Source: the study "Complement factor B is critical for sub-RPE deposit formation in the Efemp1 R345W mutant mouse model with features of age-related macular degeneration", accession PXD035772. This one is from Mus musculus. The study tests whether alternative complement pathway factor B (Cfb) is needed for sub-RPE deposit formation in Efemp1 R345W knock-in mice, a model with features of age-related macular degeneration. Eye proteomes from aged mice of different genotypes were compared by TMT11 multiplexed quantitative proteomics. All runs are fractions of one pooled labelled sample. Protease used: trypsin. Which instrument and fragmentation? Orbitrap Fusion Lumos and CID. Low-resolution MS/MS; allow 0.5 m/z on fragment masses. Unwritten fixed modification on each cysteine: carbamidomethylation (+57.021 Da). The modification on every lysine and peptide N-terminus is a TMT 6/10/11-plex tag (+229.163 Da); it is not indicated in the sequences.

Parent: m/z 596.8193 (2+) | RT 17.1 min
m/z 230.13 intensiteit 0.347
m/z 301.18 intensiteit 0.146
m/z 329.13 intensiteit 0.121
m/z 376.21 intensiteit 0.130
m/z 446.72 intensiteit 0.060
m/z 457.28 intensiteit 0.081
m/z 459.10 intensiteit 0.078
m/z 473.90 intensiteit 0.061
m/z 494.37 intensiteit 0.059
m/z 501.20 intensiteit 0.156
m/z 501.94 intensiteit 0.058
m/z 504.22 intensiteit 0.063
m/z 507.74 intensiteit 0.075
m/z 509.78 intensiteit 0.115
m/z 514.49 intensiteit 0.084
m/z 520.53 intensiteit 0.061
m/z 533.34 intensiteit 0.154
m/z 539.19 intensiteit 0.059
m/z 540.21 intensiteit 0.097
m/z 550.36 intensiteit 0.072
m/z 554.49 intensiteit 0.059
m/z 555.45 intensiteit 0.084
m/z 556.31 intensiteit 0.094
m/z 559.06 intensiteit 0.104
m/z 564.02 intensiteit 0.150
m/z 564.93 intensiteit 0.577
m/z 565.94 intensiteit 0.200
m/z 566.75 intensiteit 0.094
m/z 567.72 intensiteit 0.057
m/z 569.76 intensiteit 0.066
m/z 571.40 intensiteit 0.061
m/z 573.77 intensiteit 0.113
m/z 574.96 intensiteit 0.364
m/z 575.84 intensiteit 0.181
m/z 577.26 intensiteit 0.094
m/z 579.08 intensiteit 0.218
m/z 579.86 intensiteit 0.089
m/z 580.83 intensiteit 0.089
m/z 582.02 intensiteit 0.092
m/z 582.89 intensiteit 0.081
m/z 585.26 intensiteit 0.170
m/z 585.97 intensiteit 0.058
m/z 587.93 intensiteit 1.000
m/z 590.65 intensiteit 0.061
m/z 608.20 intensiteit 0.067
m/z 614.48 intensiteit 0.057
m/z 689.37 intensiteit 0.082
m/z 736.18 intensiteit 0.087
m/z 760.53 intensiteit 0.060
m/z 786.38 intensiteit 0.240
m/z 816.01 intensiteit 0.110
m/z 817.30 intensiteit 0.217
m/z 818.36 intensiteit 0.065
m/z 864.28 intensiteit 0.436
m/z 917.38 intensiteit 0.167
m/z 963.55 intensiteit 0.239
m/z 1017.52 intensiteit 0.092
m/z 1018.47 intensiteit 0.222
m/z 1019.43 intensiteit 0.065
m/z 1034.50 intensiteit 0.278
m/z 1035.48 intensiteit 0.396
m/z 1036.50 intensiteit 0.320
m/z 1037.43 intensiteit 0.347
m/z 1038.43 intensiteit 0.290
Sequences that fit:
1. VQQSNMTR (secure)
Mods: only the fixed ones
Elemental formula: C45[13C]4H86N15[15N]O16S
Calculated mass: 1191.6233 Da
Explained intensity: 28%
Source protein: Guanylate-binding protein 3 (Gbp3, Q61107)
Location: 208-215
Neutral mass: 1191.624 Da
Peak assignments:
m/z 230.13 intensiteit 0.347 (unknown)
m/z 301.18 intensiteit 0.146 (a1)
m/z 329.13 intensiteit 0.121 (b1)
m/z 376.21 intensiteit 0.130 (unknown)
m/z 446.72 intensiteit 0.060 (unknown)
m/z 457.28 intensiteit 0.081 (b2)
m/z 459.10 intensiteit 0.078 (unknown)
m/z 473.90 intensiteit 0.061 (unknown)
m/z 494.37 intensiteit 0.059 (unknown)
m/z 501.20 intensiteit 0.156 (unknown)
m/z 501.94 intensiteit 0.058 (unknown)
m/z 504.22 intensiteit 0.063 (y4-NH3)
m/z 507.74 intensiteit 0.075 (unknown)
m/z 509.78 intensiteit 0.115 (unknown)
m/z 514.49 intensiteit 0.084 (unknown)
m/z 520.53 intensiteit 0.061 (unknown)
m/z 533.34 intensiteit 0.154 (unknown)
m/z 539.19 intensiteit 0.059 (unknown)
m/z 540.21 intensiteit 0.097 (unknown)
m/z 550.36 intensiteit 0.072 (unknown)
m/z 554.49 intensiteit 0.059 (unknown)
m/z 555.45 intensiteit 0.084 (unknown)
m/z 556.31 intensiteit 0.094 (unknown)
m/z 559.06 intensiteit 0.104 (unknown)
m/z 564.02 intensiteit 0.150 (unknown)
m/z 564.93 intensiteit 0.577 (unknown)
m/z 565.94 intensiteit 0.200 (unknown)
m/z 566.75 intensiteit 0.094 (unknown)
m/z 567.72 intensiteit 0.057 (unknown)
m/z 569.76 intensiteit 0.066 (unknown)
m/z 571.40 intensiteit 0.061 (unknown)
m/z 573.77 intensiteit 0.113 (unknown)
m/z 574.96 intensiteit 0.364 (unknown)
m/z 575.84 intensiteit 0.181 (unknown)
m/z 577.26 intensiteit 0.094 (unknown)
m/z 579.08 intensiteit 0.218 (unknown)
m/z 579.86 intensiteit 0.089 (unknown)
m/z 580.83 intensiteit 0.089 (unknown)
m/z 582.02 intensiteit 0.092 (unknown)
m/z 582.89 intensiteit 0.081 (unknown)
m/z 585.26 intensiteit 0.170 (b3)
m/z 585.97 intensiteit 0.058 (unknown)
m/z 587.93 intensiteit 1.000 (parent-H2O^2+)
m/z 590.65 intensiteit 0.061 (unknown)
m/z 608.20 intensiteit 0.067 (y5)
m/z 614.48 intensiteit 0.057 (unknown)
m/z 689.37 intensiteit 0.082 (unknown)
m/z 736.18 intensiteit 0.087 (y6)
m/z 760.53 intensiteit 0.060 (unknown)
m/z 786.38 intensiteit 0.240 (b5)
m/z 816.01 intensiteit 0.110 (unknown)
m/z 817.30 intensiteit 0.217 (unknown)
m/z 818.36 intensiteit 0.065 (unknown)
m/z 864.28 intensiteit 0.436 (y7)
m/z 917.38 intensiteit 0.167 (b6)
m/z 963.55 intensiteit 0.239 (unknown)
m/z 1017.52 intensiteit 0.092 (unknown)
m/z 1018.47 intensiteit 0.222 (b7)
m/z 1019.43 intensiteit 0.065 (b7 isotope)
m/z 1034.50 intensiteit 0.278 (unknown)
m/z 1035.48 intensiteit 0.396 (unknown)
m/z 1036.50 intensiteit 0.320 (unknown)
m/z 1037.43 intensiteit 0.347 (unknown)
m/z 1038.43 intensiteit 0.290 (unknown)